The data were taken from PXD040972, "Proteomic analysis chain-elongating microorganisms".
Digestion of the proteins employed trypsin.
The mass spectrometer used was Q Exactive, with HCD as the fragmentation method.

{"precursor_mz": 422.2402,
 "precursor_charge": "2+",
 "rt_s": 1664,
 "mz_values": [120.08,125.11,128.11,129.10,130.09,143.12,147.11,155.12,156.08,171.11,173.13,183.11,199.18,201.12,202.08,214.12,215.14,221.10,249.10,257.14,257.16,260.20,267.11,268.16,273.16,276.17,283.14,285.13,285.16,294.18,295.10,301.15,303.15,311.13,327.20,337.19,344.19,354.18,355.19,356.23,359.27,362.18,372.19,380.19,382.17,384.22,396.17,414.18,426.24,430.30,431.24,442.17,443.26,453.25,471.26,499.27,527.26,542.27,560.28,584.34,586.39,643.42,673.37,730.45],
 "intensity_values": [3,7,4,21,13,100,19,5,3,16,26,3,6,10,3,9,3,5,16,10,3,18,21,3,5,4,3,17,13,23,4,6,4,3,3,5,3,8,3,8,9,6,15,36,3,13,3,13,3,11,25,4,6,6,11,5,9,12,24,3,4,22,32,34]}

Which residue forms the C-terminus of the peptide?
K, that is, lysine.

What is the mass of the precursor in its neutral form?
842.466 Da, found by subtracting 1.00728 from the m/z and multiplying the difference by 2.

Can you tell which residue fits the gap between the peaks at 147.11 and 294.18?
The gap equals 147.07 and corresponds to phenylalanine (F), which has a residue mass of 147.07.

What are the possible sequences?
1. GLIEHFK [99%]

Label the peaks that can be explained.
mz,ion
143.12,a2
380.19,internal IEH
673.37,y5
431.24,y3
560.28,y4
294.18,y2
129.10,y1-H2O
147.11,y1
171.11,b2
414.18,internal EHF
130.09,y1-NH3
542.27,y4-H2O
527.26,internal IEHF
362.18,internal IEH-H2O
337.19,y5++
276.17,y2-H2O
120.08,imm F
396.17,internal EHF-H2O